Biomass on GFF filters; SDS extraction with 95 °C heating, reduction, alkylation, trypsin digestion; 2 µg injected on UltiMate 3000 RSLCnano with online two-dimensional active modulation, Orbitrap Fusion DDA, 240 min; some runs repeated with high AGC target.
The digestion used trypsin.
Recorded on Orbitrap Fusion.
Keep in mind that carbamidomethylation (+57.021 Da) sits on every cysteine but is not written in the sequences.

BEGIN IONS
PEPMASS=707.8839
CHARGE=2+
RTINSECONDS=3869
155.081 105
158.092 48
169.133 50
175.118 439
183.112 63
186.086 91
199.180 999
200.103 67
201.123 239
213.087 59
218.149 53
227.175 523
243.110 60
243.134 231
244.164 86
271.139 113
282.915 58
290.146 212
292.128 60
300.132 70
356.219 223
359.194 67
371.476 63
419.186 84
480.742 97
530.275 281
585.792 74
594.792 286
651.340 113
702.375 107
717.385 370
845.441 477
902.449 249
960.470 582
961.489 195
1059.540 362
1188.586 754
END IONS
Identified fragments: none
Peptide call: no peptide assigned